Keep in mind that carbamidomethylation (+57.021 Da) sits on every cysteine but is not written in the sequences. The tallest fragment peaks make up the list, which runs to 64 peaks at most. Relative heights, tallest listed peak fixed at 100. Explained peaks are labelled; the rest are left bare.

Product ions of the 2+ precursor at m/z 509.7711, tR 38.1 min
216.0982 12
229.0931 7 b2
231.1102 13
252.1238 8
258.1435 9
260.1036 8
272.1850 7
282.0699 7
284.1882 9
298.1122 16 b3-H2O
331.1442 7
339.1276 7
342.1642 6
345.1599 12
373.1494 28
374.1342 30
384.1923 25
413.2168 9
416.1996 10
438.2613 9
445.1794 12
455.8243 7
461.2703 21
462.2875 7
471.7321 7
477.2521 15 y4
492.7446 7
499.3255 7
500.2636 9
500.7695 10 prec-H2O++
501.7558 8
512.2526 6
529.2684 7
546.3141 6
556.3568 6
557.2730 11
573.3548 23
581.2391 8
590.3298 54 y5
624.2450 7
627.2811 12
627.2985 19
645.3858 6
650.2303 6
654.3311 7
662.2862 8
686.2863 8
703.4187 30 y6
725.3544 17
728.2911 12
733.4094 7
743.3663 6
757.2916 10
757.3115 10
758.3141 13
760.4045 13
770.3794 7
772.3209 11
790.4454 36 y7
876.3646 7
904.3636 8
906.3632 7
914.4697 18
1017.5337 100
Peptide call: NNSILACVK
Confidence in the match: almost certain, 98%
Formula: C42H75N13O14S
Explained intensity: 20%
Bond coverage: 4 of 8
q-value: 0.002
Neutral mass: 1017.528 Da
Order not shown by the fragments: A6-K9

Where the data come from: The sample was obtained from Flavobacterium johnsoniae. Sample details: medium: CYE medium. Protease used: trypsin. Instrument used: timsTOF Pro.